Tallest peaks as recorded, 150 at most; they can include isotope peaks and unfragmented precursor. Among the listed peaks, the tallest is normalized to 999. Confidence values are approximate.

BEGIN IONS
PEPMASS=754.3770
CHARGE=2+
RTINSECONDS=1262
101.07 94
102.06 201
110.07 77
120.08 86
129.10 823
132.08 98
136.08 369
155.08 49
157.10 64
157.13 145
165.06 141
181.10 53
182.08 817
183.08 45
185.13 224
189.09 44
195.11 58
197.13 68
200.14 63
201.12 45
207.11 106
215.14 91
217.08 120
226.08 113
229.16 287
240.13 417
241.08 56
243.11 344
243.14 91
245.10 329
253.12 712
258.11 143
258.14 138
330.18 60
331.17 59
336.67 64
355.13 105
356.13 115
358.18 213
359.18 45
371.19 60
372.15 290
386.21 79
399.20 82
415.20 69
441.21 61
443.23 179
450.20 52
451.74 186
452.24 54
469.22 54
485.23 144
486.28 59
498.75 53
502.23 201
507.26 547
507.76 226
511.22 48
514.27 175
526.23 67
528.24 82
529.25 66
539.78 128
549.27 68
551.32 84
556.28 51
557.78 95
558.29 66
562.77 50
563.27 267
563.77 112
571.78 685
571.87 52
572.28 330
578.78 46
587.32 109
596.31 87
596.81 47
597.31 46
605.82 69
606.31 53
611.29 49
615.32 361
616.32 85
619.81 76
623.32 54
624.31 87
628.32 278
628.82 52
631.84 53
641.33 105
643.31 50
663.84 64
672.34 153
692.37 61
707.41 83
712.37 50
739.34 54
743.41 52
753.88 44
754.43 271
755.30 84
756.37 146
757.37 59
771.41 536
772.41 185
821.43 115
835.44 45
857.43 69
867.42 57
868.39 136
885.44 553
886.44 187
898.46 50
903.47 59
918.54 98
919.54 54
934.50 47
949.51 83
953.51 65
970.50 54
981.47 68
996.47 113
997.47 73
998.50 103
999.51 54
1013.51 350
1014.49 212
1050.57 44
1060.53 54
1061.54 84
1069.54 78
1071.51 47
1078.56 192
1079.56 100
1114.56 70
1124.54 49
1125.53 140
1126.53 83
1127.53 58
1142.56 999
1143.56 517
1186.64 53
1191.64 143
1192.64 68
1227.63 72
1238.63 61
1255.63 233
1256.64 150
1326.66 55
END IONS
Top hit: KEPM(ox)IGVNQELAY - very high
Mods: oxidation on M4
Mass error: +0.4 ppm
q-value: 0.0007
Observed mass: 1506.739 Da
Order not fixed by the main ion series: K1-E2, P3-M4
Peak assignments: 182.08 y1, 253.12 y2, 258.14 b2, 502.23 b4, 615.32 b5, 672.34 b6, 336.67 b6++, 771.41 b7, 386.21 b7++, 443.23 b8++, 1013.51 b9, 507.26 b9++, 1142.56 b10, 571.78 b10++, 1255.63 b11, 628.32 b11++, 663.84 b12++, 240.13 b2-H2O, 551.32 b5-CH4SO, 707.41 b7-CH4SO, 949.51 b9-CH4SO, 1078.56 b10-CH4SO, 1124.54 b10-H2O, 1125.53 b10-NH3, 562.77 b10-H2O++, 563.27 b10-NH3++, 1191.64 b11-CH4SO, 619.81 b11-NH3++, 743.41 a7, 1114.56 a10, 129.10 int GV-CO, 157.10 int GV, 157.13 int LA-CO, 185.13 int LA, 215.14 int EL-CO, 243.11 int NQ, 243.14 int EL, 245.10 int PM(ox), 358.18 int PM(ox)I, 371.19 int QEL, 372.15 int NQE, 399.20 int GVNQ, 415.20 int PM(ox)IG, 485.23 int NQEL, 514.27 int PM(ox)IGV, 101.07 imm(Q), 102.06 imm(E), 136.08 imm(Y), 183.08 y1 isotope, 359.18 int PM(ox)I isotope, 507.76 b9++ isotope, 563.77 b10-NH3++ isotope, 572.28 b10++ isotope, 616.32 b5 isotope, 628.82 b11++ isotope, 772.41 b7 isotope, 1079.56 b10-CH4SO isotope, 1126.53 b10-NH3 isotope, 1127.53 b10-NH3 2nd isotope, 1143.56 b10 isotope, 1192.64 b11-CH4SO isotope, 1256.64 b11 isotope

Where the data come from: Origin (species): Homo sapiens. Recorded for this sample: material: sperm; extract: acid-extracted protamines, gel bands of protamine 1 and 2. The digest was prepared with chymotrypsin. Spectrometer: Orbitrap Fusion Lumos.